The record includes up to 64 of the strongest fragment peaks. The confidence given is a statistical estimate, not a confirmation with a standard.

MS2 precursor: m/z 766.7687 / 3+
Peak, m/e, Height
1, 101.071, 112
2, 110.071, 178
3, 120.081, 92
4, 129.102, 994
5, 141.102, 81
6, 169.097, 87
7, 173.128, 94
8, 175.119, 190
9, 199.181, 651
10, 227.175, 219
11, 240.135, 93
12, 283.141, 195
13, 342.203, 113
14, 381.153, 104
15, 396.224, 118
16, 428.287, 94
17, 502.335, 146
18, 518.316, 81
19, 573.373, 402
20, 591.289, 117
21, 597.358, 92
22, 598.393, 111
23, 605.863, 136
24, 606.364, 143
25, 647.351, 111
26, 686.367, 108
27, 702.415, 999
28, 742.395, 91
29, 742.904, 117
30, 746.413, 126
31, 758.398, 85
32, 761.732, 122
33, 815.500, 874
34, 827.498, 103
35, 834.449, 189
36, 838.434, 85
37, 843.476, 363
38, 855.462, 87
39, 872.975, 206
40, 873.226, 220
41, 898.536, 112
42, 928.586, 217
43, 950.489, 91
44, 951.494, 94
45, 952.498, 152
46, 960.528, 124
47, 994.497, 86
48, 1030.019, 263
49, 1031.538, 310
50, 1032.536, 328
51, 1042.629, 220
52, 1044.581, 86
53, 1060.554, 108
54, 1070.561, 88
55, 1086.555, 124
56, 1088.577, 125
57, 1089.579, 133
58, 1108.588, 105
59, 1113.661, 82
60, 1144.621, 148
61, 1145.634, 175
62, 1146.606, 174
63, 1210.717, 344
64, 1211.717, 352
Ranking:
#1 SLKVGITAGASCPANLIEATILR | 99%
Modifications: none
Molecular formula: C100H176N28O31S
Mass error: +2.9 ppm
Share of listed intensity explained: 44%
Bond coverage: 13 of 22
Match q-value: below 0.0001
Source protein: 4-hydroxy-3-methylbut-2-enyl diphosphate reductase (ispH, B2UM22)
Location: 371-393
Species: Akkermansia muciniphila
Residues the ladder does not order: S1-V4, G5-I6, T7-G9, S11-C12, T20-L22
Marked peaks: 175.119 = y1, 502.335 = y4, 573.373 = y5, 702.415 = y6, 815.500 = y7, 928.586 = y8, 1042.629 = y9, 1113.661 = y10, 1210.717 = y11, 605.863 = y11²⁺, 428.287 = b4, 598.393 = b6, 827.498 = b9, 898.536 = b10, 1088.577 = b12, 742.395 = b16²⁺, 1070.561 = b12-H2O, 173.128 = a2, 283.141 = int. PAN, 396.224 = int. PANL, 606.364 = y11²⁺ M+1, 742.904 = b16²⁺ M+1, 1089.579 = b12 M+1, 1211.717 = y11 M+1
Probable co-eluting peptide: LLDPPLHEFLPQTKEQQLDLAQKIGMPVEVIMR [z=5] - 227.175 = b2, 342.203 = b3, 518.316 = y4, 647.351 = y5, 843.476 = y7, 1031.538 = y9, 1144.621 = y10

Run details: Derived from Akkermansia muciniphila ATCC BAA-835. The sample: strain: MucT (ATCC BAA-835); material: cells; medium: basal medium; treatment: vehicle control; time: 12 h. Digestion enzyme: trypsin. Spectra were acquired by HCD fragmentation; the instrument was Orbitrap Exploris 480.